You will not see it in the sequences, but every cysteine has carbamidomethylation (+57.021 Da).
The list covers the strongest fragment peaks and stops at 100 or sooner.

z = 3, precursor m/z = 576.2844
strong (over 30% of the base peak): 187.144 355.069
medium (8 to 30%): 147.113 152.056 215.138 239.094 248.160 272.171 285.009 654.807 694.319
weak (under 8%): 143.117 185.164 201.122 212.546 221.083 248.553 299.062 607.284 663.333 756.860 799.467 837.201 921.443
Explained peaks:
| m/z | ion |
|---|---|
| 147.113 | y1 |
| 248.160 | y2 |
| 607.284 | y5 |
| 694.319 | y6 |
| 654.807 | y11++ |
| 756.860 | y13++ |
| 215.138 | b2 |
| 187.144 | a2 |
| 201.122 | internal LS |
Shortlist:
1. TLGFKEEDLSTEETK | 0.90
Modifications: none
Formula: C74H119N17O30
Monoisotopic mass: 1725.8309 Da
Taxon: Caenorhabditis elegans
Observed mass: 1725.831 Da
Residues whose order the peaks leave open: T1-L2, G3-F4, K5-L9, T11-E13

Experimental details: The origin of the sample is Caenorhabditis elegans. Enzymatic digestion was performed using trypsin. The instrument in this experiment was Q Exactive. Charge deconvolution was applied to those fragments whose charge was readable.